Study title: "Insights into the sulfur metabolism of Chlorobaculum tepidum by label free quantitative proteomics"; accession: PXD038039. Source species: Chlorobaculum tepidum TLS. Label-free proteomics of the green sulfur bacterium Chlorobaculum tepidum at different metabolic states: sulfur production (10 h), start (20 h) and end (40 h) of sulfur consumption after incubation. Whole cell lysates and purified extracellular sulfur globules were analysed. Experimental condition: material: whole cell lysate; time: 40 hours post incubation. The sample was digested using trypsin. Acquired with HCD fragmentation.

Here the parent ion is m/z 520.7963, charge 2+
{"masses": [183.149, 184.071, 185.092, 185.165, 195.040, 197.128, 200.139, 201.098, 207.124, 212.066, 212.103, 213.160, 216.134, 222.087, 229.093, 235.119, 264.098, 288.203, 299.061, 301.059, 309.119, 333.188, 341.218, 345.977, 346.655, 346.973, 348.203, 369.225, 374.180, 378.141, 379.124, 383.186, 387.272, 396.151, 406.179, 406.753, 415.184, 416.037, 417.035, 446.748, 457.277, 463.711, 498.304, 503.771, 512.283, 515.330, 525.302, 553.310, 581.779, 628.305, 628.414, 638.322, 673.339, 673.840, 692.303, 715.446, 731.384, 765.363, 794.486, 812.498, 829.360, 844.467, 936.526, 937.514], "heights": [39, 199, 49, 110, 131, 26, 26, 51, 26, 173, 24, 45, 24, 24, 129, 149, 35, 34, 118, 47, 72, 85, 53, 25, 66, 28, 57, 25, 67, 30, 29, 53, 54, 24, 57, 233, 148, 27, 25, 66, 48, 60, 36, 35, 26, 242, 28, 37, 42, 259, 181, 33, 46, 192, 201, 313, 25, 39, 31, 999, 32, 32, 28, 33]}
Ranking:
1) NNPSIQVLR, probability 99%
Modified residues: none; Monoisotopic mass: 1039.5774 Da; Precursor mass error: +0.6 ppm; Bonds covered: 6 of 8; Protein: ATPase AAA-type core domain-containing protein (CT0993, Q8KDQ2); Position in protein: 539-547; Precursor neutral mass: 1039.578 Da; Order not fixed by the main ion series: L8-R9
Peaks accounted for: 812.498 is y7+; 715.446 is y6+; 515.330 is y4+; 406.753 is y7++; 628.414 is y5+; 212.066 is b2-NH3+; 229.093 is b2+; 185.165 is internal-VL-CO; 309.119 is b3-NH3+; 387.272 is y3+; 341.218 is internal-IQV; 201.098 is a2+; 185.092 is internal-PS; 213.160 is internal-VL; 498.304 is y4-NH3+; 288.203 is y2+; 794.486 is y7-H2O+; 525.302 is internal-PSIQV; 512.283 is precursor-NH3++; 396.151 is b4-NH3+; 212.103 is internal-NP